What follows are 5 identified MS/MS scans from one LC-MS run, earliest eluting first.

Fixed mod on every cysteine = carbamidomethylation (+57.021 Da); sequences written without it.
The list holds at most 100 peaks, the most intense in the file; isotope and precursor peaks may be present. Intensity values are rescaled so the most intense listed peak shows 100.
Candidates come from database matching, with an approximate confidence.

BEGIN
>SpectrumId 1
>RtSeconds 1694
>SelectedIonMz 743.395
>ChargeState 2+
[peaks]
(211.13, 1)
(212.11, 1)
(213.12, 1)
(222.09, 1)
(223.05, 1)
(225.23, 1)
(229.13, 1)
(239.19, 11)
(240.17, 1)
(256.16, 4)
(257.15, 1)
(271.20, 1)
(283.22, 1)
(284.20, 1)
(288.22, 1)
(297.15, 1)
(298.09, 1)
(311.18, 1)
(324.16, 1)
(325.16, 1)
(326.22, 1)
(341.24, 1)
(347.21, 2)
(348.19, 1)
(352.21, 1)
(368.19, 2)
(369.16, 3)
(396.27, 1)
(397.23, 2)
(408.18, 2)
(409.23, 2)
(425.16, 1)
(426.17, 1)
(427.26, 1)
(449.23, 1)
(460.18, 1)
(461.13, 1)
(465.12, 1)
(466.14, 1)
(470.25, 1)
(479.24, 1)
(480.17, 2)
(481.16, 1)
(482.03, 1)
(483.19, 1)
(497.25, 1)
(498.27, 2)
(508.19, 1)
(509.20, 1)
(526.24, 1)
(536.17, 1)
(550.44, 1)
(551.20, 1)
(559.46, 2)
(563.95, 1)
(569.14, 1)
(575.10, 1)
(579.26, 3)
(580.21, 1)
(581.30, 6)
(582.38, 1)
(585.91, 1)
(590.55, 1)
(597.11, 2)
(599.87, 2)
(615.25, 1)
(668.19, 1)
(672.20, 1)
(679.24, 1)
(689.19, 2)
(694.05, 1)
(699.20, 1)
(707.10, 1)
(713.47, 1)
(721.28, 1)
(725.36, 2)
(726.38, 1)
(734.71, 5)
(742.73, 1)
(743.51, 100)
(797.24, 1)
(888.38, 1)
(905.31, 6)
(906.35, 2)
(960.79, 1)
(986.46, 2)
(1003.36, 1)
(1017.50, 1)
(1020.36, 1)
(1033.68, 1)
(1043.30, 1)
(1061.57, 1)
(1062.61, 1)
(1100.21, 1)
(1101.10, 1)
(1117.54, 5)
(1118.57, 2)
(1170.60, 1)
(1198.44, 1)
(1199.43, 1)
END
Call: VRIPDSEYTHIR
Estimated probability: 99%
Taxon: Bacillus subtilis
Ion assignments: {"239.19": "b2-NH3", "256.16": "b2", "271.20": "y2-NH3", "288.22": "y2", "341.24": "a3", "352.21": "b3-NH3", "369.16": "b3", "408.18": "y3-NH3", "425.16": "y3", "449.23": "b4-NH3", "466.14": "b4", "508.19": "y4-H2O", "509.20": "y4-NH3", "526.24": "y4", "559.46": "y9²⁺", "581.30": "b5", "582.38": "b5 isotope", "599.87": "b10²⁺", "668.19": "b6", "689.19": "y5", "734.71": "precursor-H2O²⁺", "797.24": "b7", "888.38": "y7-NH3", "905.31": "y7", "906.35": "y7 isotope", "1003.36": "y8-NH3", "1020.36": "y8", "1061.57": "b9", "1062.61": "b9 isotope", "1117.54": "y9", "1118.57": "y9 isotope", "1198.44": "b10", "1199.43": "b10 isotope"}

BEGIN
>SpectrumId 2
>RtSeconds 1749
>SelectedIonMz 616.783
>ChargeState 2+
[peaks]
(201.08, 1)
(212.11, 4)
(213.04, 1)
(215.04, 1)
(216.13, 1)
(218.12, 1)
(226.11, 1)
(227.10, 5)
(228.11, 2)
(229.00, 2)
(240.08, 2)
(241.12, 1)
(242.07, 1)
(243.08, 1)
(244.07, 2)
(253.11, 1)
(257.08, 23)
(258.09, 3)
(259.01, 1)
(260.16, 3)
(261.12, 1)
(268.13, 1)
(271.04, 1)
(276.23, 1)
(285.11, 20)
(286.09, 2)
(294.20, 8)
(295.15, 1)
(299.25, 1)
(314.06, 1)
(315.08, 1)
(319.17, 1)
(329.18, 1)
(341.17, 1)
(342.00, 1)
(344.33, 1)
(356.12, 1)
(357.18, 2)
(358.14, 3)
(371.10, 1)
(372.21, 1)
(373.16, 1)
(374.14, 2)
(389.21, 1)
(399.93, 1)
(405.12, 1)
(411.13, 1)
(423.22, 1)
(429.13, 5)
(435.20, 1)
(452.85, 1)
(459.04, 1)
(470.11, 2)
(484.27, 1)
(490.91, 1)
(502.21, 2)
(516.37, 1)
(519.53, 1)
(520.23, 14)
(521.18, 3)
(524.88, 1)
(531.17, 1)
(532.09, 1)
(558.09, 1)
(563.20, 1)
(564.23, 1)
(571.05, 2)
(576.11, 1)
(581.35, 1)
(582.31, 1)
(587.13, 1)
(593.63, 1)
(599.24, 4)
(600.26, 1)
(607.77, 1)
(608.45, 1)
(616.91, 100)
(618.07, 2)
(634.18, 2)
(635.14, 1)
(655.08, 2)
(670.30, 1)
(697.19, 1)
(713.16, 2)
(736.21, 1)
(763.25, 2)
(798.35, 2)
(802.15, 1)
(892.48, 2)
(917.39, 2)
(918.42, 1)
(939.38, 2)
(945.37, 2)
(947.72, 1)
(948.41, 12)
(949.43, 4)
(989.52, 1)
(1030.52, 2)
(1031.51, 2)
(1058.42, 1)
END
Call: HFPDTDPEFK
Estimated probability: 99%
Taxon: Bacillus subtilis
Ion assignments: {"257.08": "a2", "285.11": "b2", "294.20": "y2", "357.18": "b6²⁺", "423.22": "y3", "502.21": "y4-H2O", "520.23": "y4", "521.18": "y4 isotope", "713.16": "b6", "939.38": "b8", "948.41": "y8", "949.43": "y8 isotope"}

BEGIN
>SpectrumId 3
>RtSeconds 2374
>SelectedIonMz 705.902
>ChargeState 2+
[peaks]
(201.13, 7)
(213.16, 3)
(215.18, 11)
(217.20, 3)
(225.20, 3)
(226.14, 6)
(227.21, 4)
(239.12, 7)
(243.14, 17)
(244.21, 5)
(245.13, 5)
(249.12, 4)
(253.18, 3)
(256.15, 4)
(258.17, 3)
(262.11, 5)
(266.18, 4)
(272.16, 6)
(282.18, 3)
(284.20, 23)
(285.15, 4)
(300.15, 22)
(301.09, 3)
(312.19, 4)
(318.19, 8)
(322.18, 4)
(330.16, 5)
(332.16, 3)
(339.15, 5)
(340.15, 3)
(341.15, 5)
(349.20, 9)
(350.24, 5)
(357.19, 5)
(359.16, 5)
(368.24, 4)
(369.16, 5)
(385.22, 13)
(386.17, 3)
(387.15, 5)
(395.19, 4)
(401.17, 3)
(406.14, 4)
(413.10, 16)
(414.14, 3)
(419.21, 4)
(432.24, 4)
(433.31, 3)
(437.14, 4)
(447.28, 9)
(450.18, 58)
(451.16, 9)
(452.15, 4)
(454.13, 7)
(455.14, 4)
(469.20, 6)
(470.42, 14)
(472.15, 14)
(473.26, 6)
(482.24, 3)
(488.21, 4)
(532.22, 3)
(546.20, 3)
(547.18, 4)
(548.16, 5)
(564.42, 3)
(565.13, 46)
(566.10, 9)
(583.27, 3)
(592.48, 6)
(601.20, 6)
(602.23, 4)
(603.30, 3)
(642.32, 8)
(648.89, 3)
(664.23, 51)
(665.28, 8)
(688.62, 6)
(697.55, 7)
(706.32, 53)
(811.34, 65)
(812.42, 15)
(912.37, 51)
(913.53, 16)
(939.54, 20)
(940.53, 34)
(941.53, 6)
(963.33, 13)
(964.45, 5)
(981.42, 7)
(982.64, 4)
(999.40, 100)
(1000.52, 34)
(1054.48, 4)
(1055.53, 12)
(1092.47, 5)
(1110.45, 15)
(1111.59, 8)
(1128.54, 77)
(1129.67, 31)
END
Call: DLKDPQIIEIAR
Estimated probability: 90%
Taxon: Bacillus subtilis
Ion assignments: {"201.13": "a2", "339.15": "b3-H2O", "357.19": "b3", "359.16": "y3", "454.13": "b4-H2O", "470.42": "y8²⁺ or y4-H2O", "472.15": "b4", "488.21": "y4", "939.54": "y8"}

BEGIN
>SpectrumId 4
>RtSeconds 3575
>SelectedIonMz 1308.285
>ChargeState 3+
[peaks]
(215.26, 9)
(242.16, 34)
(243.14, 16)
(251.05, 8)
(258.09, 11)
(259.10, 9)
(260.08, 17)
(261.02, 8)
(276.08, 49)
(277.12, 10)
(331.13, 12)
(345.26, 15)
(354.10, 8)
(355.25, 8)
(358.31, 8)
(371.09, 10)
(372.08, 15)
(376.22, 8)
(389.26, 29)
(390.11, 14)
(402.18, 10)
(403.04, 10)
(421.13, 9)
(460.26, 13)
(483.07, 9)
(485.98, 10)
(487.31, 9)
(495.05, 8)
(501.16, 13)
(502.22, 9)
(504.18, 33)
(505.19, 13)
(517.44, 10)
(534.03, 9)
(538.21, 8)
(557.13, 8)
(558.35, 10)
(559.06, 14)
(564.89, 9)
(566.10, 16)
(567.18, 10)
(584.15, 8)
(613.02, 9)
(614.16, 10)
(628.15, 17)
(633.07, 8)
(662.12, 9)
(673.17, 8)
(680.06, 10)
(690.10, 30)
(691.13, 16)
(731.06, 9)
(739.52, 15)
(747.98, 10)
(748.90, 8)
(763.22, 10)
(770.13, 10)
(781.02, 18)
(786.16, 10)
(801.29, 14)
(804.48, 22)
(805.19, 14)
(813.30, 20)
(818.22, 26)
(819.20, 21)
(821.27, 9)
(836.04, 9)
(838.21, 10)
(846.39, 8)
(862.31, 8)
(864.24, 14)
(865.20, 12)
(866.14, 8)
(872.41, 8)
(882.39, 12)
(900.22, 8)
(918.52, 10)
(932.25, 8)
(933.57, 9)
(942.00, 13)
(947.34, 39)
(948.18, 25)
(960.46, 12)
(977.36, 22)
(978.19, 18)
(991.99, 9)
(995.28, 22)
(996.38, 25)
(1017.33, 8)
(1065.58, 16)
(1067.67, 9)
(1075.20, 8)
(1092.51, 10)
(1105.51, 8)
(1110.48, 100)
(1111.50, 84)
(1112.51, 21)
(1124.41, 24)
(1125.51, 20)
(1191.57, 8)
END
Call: IHDEANTTIENQEEVASFLDSQEVIYEQWDITR
Estimated probability: 99%
Taxon: Bacillus subtilis
Ion assignments: {"251.05": "b2", "258.09": "y2-H2O", "276.08": "y2", "389.26": "y3", "495.05": "b4", "504.18": "y4", "505.19": "y4 isotope", "566.10": "b5", "680.06": "b6", "690.10": "y5", "691.13": "y5 isotope", "763.22": "b7-H2O", "818.22": "y6", "862.31": "b15²⁺", "864.24": "b8-H2O", "882.39": "b8", "932.25": "b17-H2O²⁺", "947.34": "y7", "948.18": "y7 isotope", "977.36": "b9-H2O", "995.28": "b9", "1110.48": "y8", "1111.50": "y8 isotope", "1124.41": "b10", "1125.51": "b10 isotope"}

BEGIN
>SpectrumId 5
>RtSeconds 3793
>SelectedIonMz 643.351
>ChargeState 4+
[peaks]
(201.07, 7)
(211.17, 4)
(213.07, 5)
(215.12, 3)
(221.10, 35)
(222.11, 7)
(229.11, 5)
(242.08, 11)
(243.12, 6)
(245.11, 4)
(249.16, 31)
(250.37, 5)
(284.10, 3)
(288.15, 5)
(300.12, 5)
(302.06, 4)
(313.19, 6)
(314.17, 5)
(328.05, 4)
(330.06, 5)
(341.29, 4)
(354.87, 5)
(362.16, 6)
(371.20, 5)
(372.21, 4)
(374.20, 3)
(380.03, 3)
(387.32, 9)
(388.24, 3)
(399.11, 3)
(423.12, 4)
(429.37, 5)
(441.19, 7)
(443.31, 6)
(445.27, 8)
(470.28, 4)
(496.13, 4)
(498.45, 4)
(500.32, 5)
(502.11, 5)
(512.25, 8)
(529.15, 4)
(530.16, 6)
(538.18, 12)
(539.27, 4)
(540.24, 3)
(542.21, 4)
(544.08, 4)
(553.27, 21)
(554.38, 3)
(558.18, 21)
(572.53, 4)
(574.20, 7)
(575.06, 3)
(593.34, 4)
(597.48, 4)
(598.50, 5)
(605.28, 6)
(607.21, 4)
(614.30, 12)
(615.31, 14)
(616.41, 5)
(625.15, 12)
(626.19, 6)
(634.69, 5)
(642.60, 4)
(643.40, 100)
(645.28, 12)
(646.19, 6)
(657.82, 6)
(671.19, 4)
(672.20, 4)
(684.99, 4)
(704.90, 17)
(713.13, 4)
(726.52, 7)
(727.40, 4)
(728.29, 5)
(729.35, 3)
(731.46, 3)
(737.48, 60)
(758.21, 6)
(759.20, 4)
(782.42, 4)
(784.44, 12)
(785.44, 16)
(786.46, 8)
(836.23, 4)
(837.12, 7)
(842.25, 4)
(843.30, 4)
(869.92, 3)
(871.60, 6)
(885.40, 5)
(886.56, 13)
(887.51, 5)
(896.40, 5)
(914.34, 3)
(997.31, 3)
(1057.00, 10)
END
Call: TFLPPLDDPFLKADELIAEAAKR
Estimated probability: 99%
Taxon: Bacillus subtilis
Ion assignments: {"221.10": "a2", "249.16": "b2", "362.16": "b3", "374.20": "y3", "445.27": "y4", "558.18": "y15³⁺ or y10²⁺", "574.20": "y5", "575.06": "y5 isotope", "657.82": "y12²⁺", "704.90": "y19³⁺", "737.48": "y20³⁺", "784.44": "b7", "871.60": "y8", "1057.00": "y19²⁺"}

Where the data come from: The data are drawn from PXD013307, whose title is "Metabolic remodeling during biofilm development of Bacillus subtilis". Taxonomy: Bacillus subtilis subsp. subtilis NCIB 3610 = ATCC 6051 = DSM 10. Sample details: strain: NCIB 3610; material: pellicle biofilm cells; time: 28 h. Enzyme used for proteolysis: trypsin. Fragment ions were generated by HCD. MS2 resolution: low (0.5 m/z tolerance).